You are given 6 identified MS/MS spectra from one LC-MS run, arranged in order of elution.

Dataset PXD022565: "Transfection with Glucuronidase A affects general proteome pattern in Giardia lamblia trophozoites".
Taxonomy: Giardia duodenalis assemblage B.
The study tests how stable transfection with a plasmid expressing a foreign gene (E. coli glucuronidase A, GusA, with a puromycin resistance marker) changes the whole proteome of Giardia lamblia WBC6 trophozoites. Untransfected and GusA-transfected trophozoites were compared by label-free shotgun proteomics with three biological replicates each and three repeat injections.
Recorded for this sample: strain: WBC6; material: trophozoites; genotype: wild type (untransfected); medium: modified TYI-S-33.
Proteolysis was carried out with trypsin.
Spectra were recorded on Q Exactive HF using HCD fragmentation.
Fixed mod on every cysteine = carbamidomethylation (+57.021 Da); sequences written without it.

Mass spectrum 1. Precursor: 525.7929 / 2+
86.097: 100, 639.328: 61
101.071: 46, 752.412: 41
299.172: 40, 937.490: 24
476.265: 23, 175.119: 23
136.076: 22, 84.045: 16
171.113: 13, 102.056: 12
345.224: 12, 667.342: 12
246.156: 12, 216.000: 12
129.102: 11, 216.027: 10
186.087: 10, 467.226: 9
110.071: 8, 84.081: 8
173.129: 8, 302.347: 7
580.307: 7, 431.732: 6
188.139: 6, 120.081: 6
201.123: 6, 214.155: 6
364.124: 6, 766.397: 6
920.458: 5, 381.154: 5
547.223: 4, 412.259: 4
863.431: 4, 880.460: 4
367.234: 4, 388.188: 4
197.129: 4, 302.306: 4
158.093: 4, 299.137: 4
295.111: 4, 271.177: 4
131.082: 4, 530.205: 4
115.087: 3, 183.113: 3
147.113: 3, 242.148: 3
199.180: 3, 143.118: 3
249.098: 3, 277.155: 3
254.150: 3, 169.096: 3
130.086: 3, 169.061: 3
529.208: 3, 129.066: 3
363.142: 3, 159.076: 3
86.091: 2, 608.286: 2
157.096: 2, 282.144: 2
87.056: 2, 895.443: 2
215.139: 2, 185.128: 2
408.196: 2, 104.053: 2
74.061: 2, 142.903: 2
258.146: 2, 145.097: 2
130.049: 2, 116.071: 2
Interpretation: LGQLYMVAR
Assignment confidence: 99%
Chemical formula: C47H79N13O12S; Bonds covered: 8 of 8; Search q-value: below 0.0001; Taxon: Giardia duodenalis
Assignments:
84.045  imm Q-NH3
86.097  imm L/I
101.071  imm Q
104.053  imm M
136.076  imm Y
143.118  a2
158.093  y1-NH3
171.113  b2
175.119  y1
186.087  GQ internal
214.155  QL-CO internal
242.148  QL internal
246.156  y2
271.177  a3
277.155  LY internal
282.144  b3-NH3
295.111  YM internal
299.172  b3
345.224  y3
408.196  LYM internal
412.259  b4
476.265  y4
639.328  y5
752.412  y6
920.458  y8-NH3
937.490  y8
Probably mixed in: QHDPSIEVSIYER, charge 3, m/z 524.93; its peaks: b3 381.154, y3 467.226, y4 580.307, y5 667.342

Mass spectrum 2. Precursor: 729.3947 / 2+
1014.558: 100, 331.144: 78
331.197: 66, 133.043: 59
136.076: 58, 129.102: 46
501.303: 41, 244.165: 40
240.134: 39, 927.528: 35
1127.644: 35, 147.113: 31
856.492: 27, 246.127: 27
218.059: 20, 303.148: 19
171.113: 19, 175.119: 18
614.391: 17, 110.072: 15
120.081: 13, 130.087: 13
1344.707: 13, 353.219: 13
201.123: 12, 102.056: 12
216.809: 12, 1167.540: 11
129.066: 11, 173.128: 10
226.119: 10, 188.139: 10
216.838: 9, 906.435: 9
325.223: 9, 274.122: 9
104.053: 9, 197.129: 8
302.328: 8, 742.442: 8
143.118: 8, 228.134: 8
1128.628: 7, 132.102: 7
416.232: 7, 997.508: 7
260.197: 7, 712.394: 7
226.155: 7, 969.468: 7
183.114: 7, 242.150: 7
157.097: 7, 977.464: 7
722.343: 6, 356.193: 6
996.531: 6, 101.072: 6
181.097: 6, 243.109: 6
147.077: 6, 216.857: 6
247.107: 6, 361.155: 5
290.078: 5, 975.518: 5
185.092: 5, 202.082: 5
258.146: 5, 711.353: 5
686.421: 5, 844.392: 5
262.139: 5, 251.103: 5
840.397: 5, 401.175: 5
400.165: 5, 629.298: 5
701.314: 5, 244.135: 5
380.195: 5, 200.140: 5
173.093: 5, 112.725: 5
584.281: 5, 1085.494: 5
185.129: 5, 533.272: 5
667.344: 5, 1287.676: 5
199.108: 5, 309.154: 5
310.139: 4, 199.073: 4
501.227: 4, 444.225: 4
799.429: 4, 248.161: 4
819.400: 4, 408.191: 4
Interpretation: IGCLSANQIGISPK
Assignment confidence: 99%
Chemical formula: C62H108N18O20S; Bonds covered: 12 of 13; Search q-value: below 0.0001; Taxon: Giardia duodenalis
Assignments:
101.072  imm Q
129.102  y1-H2O
130.087  y1-NH3
133.043  imm C(cam)
143.118  a2
147.113  y1
157.097  SP-CO internal
171.113  b2
173.128  LS-CO internal
183.114  LS-H2O internal
185.092  SP internal
201.123  LS internal
218.059  GC internal
226.155  y2-H2O
240.134  GIS-H2O internal
242.150  QI internal
243.109  NQ internal
244.165  y2
246.127  CL-CO internal
258.146  GIS internal
274.122  CL internal
303.148  a3
331.144  b3
331.197  y3
356.193  NQI internal
361.155  CLS internal
401.175  SANQ internal
416.232  a4
444.225  b4
501.303  y5
584.281  b6-H2O
614.391  y6
742.442  y7
844.392  b8
856.492  y8
927.528  y9
1014.558  y10
1127.644  y11
1287.676  y12
1344.707  y13

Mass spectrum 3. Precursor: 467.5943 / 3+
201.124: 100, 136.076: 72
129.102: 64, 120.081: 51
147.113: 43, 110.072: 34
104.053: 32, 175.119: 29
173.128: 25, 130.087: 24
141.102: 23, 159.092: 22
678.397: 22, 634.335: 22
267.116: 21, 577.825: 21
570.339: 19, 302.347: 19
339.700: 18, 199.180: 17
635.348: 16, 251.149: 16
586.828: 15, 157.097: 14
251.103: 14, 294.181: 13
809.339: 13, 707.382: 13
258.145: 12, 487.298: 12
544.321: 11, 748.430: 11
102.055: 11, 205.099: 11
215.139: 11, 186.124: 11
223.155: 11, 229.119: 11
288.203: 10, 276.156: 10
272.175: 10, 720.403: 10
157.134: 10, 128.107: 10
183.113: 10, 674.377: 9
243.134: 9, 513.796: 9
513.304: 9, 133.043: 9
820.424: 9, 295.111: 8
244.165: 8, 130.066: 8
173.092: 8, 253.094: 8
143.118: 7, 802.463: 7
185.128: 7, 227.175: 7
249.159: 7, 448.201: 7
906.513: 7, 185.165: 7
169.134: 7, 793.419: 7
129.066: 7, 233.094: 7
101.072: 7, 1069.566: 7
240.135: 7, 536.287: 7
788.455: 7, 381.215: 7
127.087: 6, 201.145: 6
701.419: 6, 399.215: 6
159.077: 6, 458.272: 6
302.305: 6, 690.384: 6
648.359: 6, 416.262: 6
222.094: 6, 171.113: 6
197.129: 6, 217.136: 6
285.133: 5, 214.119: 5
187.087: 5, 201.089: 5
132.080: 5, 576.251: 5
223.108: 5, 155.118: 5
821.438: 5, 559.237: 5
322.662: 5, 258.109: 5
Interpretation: DLEQLKADVIEK
Assignment confidence: 99%
Chemical formula: C61H105N15O22; Bonds covered: 6 of 11; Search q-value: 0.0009
Assignments:
101.072  imm Q
102.055  imm E
129.102  y1-H2O
130.066  y2-NH3++
130.087  y1-NH3
147.113  y1
201.124  a2
229.119  b2
258.145  y2-H2O
276.156  y2
458.272  y8++
513.304  y9-H2O++
513.796  y9-NH3++
577.825  y10-H2O++
586.828  y10++
674.377  y6
802.463  y7

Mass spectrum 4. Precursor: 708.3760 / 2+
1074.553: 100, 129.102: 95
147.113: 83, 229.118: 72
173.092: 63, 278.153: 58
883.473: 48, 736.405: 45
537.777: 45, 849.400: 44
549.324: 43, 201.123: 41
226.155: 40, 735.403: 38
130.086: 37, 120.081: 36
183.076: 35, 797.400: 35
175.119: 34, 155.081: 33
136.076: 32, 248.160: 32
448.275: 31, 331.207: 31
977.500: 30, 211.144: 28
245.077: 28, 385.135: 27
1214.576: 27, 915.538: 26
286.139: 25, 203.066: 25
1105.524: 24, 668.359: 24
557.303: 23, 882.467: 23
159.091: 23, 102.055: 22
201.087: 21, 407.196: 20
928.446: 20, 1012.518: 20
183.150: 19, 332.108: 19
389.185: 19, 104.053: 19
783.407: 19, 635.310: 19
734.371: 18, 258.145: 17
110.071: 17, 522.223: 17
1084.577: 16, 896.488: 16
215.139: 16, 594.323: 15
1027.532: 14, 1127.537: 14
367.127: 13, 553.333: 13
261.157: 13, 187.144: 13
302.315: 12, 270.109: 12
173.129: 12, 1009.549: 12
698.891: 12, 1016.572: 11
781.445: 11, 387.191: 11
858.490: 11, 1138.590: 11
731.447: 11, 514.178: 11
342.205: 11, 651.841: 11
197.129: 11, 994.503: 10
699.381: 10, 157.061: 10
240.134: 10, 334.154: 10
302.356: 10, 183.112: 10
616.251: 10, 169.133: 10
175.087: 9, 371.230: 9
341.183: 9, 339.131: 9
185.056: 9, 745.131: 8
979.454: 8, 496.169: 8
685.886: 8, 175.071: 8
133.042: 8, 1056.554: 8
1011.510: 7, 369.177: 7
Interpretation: LDLPKDVLDEMK
Assignment confidence: 99%
Chemical formula: C62H106N14O21S; Bonds covered: 11 of 11; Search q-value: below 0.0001
Assignments:
102.055  imm E
104.053  imm M
129.102  y1-H2O
130.086  y1-NH3
147.113  y1
201.123  a2
229.118  b2
278.153  y2
341.183  PKD internal
342.205  b3
389.185  y3-H2O
407.196  y3
522.223  y4
537.777  y9++
553.333  PKDVL internal
594.323  y10++
635.310  y5
651.841  y11++
668.359  PKDVLD internal
699.381  precursor-H2O++
734.371  y6
781.445  b7
849.400  y7
977.500  y8
1009.549  b9
1056.554  y9-H2O
1074.553  y9
1138.590  b10
Probably mixed in: EASDEFWTSLTK, charge 2, m/z 707.33; its peaks: b2 201.087, y2 248.160, y4 448.275, y5 549.324, y6 735.403, y7 882.467, y8 1011.510

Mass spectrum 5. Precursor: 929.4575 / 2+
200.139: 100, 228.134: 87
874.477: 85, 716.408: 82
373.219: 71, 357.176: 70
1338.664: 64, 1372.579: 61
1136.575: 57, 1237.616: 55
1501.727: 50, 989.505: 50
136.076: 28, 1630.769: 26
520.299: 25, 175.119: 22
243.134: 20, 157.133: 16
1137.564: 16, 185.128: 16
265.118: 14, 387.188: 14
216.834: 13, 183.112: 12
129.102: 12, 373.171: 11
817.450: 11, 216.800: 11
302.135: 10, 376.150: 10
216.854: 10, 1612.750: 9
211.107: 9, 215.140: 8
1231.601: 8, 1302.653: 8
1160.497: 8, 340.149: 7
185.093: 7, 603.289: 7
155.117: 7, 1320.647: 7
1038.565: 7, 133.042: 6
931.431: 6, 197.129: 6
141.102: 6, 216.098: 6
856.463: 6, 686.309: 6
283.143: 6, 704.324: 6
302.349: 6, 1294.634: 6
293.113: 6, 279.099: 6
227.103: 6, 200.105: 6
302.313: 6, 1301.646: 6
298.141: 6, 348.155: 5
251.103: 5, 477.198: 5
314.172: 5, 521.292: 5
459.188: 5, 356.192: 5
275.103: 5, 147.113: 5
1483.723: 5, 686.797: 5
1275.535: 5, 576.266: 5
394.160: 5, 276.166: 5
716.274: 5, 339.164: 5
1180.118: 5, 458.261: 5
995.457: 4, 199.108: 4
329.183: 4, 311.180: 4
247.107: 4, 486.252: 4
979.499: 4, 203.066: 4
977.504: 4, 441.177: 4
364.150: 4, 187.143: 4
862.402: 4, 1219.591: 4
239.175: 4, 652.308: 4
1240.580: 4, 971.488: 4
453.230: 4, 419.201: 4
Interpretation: NIEYTTFDGTPVFPTR
Assignment confidence: 99%
Chemical formula: C85H124N20O27; Bonds covered: 12 of 15; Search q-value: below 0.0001
Assignments:
136.076  imm Y
175.119  y1
197.129  PV internal
199.108  TP internal
200.139  a2
211.107  b2-NH3
215.140  IE-CO internal
228.134  b2
243.134  IE internal
247.107  YT-H2O internal
265.118  YT internal
275.103  EY-H2O internal
276.166  y2
293.113  EY internal
329.183  a3
339.164  b3-H2O
340.149  b3-NH3
356.192  y3-NH3
357.176  b3
364.150  TFD internal
373.219  y3
376.150  EYT-H2O internal
394.160  EYT internal
486.252  y9-H2O++
704.324  b6-H2O
716.408  y6
817.450  y7
856.463  y8-H2O
874.477  y8
971.488  y9-H2O
989.505  y9
1136.575  y10
1237.616  y11
1320.647  y12-H2O
1338.664  y12
1483.723  y13-H2O
1501.727  y13
1612.750  y14-H2O
1630.769  y14
Probably mixed in: AISDVPDNDSYVEMFR, charge 2, m/z 929.42; its peaks: b2 185.128, b4 387.188, y3 453.230, y7 931.431, y9 1160.497, y10 1275.535, y11 1372.579

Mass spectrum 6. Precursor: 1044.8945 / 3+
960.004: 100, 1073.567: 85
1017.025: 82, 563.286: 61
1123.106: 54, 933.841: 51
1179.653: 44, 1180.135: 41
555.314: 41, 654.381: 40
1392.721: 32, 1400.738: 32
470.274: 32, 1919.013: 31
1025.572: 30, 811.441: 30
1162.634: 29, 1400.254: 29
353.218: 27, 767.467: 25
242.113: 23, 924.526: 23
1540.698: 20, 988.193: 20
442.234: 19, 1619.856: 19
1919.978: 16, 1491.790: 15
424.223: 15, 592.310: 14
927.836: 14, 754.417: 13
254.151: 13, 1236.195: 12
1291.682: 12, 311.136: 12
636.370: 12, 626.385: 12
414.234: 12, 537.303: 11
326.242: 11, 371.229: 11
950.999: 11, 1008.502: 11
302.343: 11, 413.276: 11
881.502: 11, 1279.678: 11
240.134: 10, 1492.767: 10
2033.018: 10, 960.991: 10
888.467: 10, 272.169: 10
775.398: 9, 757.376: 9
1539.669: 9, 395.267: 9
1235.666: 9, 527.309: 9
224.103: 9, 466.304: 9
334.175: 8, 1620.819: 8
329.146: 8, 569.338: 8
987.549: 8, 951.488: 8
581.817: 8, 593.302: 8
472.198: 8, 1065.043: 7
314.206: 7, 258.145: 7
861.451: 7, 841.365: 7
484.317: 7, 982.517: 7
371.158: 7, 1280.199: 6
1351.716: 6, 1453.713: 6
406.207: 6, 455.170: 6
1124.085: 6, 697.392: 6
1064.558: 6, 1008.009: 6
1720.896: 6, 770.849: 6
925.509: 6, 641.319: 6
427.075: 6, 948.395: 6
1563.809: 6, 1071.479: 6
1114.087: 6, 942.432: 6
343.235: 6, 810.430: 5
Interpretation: GLYPGSSLLVINPTTGAVTEHTLGGQVPTPR
Assignment confidence: 99%
Chemical formula: C139H226N38O44; Bonds covered: 24 of 30; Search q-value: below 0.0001
Assignments:
224.103  PGS-H2O internal
242.113  PGS internal
272.169  y2
314.206  SLL internal
326.242  LLV internal
329.146  PGSS internal
334.175  b3
413.276  SLLV internal
470.274  y4
555.314  PGSSLL internal
569.338  y5
581.817  y11++
697.392  y6
754.417  y7
757.376  b8-H2O
775.398  b8
810.430  y16++
811.441  y8
888.467  b9
924.526  y9
933.841  y28+++
950.999  y19-H2O++
951.488  y19-NH3++
960.004  y19++
987.549  b10
988.193  y29+++
1008.009  y20-H2O++
1008.502  y20-NH3++
1017.025  y20++
1025.572  y10
1064.558  y21-H2O++
1065.043  y21-NH3++
1073.567  y21++
1114.087  y22-H2O++
1123.106  y22++
1162.634  y11
1179.653  y23++
1236.195  y24++
1279.678  y25++
1291.682  y12
1351.716  y27++
1392.721  y13
1400.254  y28++
1491.790  y14
1619.856  y16
1720.896  y17
1919.013  y19
2033.018  y20